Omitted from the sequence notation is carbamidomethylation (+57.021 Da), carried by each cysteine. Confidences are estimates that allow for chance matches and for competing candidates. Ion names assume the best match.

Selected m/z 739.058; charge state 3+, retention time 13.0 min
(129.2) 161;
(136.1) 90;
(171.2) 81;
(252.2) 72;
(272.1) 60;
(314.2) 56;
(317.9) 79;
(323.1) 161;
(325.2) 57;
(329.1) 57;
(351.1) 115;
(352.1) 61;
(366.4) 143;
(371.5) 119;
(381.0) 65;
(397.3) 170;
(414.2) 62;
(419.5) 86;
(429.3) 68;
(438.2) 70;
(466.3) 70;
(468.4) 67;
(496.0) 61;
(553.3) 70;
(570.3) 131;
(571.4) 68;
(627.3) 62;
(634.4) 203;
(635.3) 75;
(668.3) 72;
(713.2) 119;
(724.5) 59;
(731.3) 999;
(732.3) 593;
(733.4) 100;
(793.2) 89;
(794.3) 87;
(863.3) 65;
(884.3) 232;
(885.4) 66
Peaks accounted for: 381.0: y3, 634.4: y6, 317.9: y6^2+, 731.3: y7, 366.4: y7^2+, 570.3: b5, 724.5: b7, 884.3: b8, 129.2: y1-18, 713.2: y7-18, 325.2: b3-18, 438.2: b4-18, 553.3: b5-17, 668.3: b13-18^2+, 635.3: y6 isotope, 732.3: y7 isotope, 885.4: b8 isotope
ID: KITINPGCVVVDGMPPGVSFK (confidence 0.90)
Elemental formula: C99H163N25O28S2; Calculated mass: 2214.1541 Da; Share of listed intensity explained: 62%; Measured neutral mass: 2214.152 Da

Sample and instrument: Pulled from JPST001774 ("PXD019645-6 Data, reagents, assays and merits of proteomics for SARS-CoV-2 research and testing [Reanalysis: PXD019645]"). Enzyme: trypsin. The spectra were recorded on Orbitrap Fusion Lumos. Expect fragment mass errors of up to 0.5 m/z.